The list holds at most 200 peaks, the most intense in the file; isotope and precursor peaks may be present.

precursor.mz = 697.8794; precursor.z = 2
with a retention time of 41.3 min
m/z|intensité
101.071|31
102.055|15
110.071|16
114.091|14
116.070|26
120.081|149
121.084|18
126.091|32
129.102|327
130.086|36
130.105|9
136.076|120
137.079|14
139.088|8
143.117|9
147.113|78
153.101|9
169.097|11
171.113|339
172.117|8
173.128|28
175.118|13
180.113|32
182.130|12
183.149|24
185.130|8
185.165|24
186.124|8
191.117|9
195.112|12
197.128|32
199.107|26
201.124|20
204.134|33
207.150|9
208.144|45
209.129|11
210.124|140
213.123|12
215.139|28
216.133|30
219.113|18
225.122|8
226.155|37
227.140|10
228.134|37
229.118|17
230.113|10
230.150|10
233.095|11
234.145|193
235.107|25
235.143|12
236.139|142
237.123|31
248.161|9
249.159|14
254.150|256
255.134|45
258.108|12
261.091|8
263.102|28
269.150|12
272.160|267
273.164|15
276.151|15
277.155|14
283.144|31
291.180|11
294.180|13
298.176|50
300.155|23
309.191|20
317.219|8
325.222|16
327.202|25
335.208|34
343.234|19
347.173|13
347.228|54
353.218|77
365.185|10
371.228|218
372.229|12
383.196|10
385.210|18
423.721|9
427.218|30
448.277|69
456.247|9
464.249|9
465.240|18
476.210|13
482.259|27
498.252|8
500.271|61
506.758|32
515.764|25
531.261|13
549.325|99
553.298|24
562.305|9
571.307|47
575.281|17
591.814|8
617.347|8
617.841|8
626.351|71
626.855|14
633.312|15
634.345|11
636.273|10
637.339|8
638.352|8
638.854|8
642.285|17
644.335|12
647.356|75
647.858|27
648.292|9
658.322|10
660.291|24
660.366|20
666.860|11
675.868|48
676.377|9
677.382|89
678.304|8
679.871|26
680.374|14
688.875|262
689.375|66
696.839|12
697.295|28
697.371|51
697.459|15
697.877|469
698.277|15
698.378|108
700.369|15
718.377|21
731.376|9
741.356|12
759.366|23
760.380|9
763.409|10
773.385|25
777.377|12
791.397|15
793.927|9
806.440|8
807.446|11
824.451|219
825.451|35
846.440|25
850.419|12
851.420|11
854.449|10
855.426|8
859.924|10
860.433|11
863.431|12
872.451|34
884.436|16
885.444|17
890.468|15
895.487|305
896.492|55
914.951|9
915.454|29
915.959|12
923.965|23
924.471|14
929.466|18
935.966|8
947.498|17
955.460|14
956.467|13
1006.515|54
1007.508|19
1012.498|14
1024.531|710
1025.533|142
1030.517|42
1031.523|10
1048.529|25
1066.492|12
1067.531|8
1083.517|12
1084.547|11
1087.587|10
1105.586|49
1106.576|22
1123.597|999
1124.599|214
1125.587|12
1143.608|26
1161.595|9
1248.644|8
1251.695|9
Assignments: 101.071 Imm-Q; 102.055 Imm-E; 116.070 a1; 120.081 Imm-F; 121.084 Imm-F M+1; 129.102 y1-H2O; 130.086 y1-NH3; 130.105 y1-H2O M+1; 147.113 y1; 173.128 internal-IS-CO; 191.117 internal-AF-CO; 197.128 internal-TI-H2O; 201.124 internal-IS; 215.139 internal-TI; 216.133 y2-H2O; 219.113 internal-AF; 229.118 internal-VE; 230.113 internal-QT; 234.145 y2; 254.150 b2-H2O; 255.134 b2-NH3; 272.160 b2; 273.164 b2 M+1; 300.155 internal-VEA; 343.234 a3; 347.173 internal-AFQ; 347.228 y3; 353.218 b3-H2O; 371.228 b3; 372.229 b3 M+1; 423.721 b7++; 448.277 y4; 465.240 b8-H2O++; 476.210 internal-EAFQ; 482.259 b4-H2O; 500.271 b4; 515.764 b9-H2O++; 549.325 y5; 553.298 b5-H2O; 562.305 y10++; 571.307 b5; 617.347 y11-H2O++; 617.841 y11-NH3++; 626.351 y11++; 626.855 y11++ M+1; 677.382 y6; 688.875 p-H2O++; 689.375 p-H2O++ M+1; 697.877 p++; 698.378 p++ M+1; 700.369 b6-H2O; 718.377 b6; 806.440 y7-H2O; 824.451 y7; 825.451 y7 M+1; 846.440 b7; 895.487 y8; 896.492 y8 M+1; 929.466 b8-H2O; 1006.515 y9-H2O; 1024.531 y9; 1025.533 y9 M+1; 1030.517 b9-H2O; 1031.523 b9-H2O M+1; 1048.529 b9; 1105.586 y10-H2O; 1106.576 y10-NH3; 1123.597 y10; 1124.599 y10 M+1; 1143.608 b10-H2O; 1248.644 b11; 1251.695 y11
Putative peptide: [Acetyl]-TKVEAFQTTISK [0.99]
Modified residues: acetylation on the N-terminus
Elemental formula: C62H103N15O21
Calculated mass: 1393.7453 Da
Error: -0.8 ppm
Bonds covered: 11 of 11
Taxon: Homo sapiens
Neutral mass: 1393.744 Da
Stretches of unproven order: none

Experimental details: The sample was sourced from Homo sapiens. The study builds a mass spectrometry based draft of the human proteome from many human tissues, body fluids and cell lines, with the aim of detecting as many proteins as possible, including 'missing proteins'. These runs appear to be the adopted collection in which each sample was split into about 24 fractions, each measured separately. Digestion protease: trypsin. Fragmentation | HCD.